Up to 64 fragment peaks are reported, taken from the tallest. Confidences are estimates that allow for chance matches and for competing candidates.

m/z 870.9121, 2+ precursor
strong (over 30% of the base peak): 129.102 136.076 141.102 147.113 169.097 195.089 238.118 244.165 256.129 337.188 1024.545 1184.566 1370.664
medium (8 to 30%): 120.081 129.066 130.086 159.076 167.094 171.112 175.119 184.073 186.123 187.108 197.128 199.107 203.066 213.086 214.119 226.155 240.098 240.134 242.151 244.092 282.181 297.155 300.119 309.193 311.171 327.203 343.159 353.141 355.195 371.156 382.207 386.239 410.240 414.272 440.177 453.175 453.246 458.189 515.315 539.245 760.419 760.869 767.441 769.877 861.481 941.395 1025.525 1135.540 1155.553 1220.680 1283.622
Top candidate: SDPASVC[Carbamidomethyl]YTSGTTGLPK [very strong]
Mods: carbamidomethylation on C7 | Chemical formula: C73H117N19O28S | Calculated monoisotopic mass: 1739.8036 Da | Precursor error: +3.5 ppm | Bonds covered: 10 of 16 | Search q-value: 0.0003 | Taxon: Caenorhabditis elegans | Measured neutral mass: 1739.810 Da
Peak assignments:
147.113	y1 +K
244.165	y2 +P
414.272	y4 +GL
515.315	y5 +T
760.419	y8 +SGT
1184.566	y11 +C[Carbamidomethyl]YT
1283.622	y12 +V
1370.664	y13 +S
769.877	y15++ +PA
203.066	b2 +SD
300.119	b3 +P
371.156	b4 +A
458.189	b5 +S
129.102	y1-H2O
130.086	y1-NH3
226.155	y2-H2O
760.869	y15-H2O++
353.141	b4-H2O
440.177	b5-H2O
539.245	b6-H2O
343.159	a4
141.102	PA-CO internal
159.076	AS internal
169.097	PA internal
171.112	GL internal
187.108	SV internal
213.086	DP internal
238.118	PAS-H2O internal
256.129	PAS internal
355.195	PASV internal
136.076	imm(Y)

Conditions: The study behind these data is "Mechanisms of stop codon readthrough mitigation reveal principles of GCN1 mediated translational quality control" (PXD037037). Species in the dataset: Caenorhabditis elegans and Homo sapiens. Peptides were produced with trypsin as the protease. The fragmentation method was HCD, and the measurements were made on Q Exactive HF.